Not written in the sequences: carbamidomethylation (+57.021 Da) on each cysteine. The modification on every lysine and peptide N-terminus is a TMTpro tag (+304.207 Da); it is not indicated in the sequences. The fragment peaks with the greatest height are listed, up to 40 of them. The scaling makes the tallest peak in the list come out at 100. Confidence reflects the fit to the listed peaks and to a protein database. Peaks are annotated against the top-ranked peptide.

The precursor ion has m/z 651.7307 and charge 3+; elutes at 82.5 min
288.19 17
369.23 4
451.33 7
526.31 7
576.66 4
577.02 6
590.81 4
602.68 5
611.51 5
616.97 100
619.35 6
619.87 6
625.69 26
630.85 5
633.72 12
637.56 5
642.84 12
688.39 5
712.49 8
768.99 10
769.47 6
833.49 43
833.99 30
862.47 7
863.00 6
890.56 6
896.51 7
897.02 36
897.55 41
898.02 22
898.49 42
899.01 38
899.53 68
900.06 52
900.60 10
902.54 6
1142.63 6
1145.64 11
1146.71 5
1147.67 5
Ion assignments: 288.19: y2, 688.39: y6, 902.54: y8, 1145.64: y10, 369.23: b1^2+, 526.31: b4^2+, 577.02: b5^2+, 633.72: b6^2+, 712.49: b8^2+, 768.99: b9^2+, 833.49: b10^2+, 1146.71: y10 M+1
Possible identities:
1. KAGWTISALELR, 0.90
Mods: only the fixed ones
Explained intensity: 19%
Species: Streptomyces formicae
Precursor neutral mass: 1952.170 Da

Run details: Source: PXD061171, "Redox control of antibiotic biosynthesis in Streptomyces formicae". Species sampled: Streptomyces formicae. Experimental condition: material: whole-cell biomass; medium: SFM agar; time: 5 days growth. Protease: trypsin. The measurements used Orbitrap Eclipse as the mass spectrometer and CID for fragmentation. MS2 resolution: low (0.5 m/z tolerance).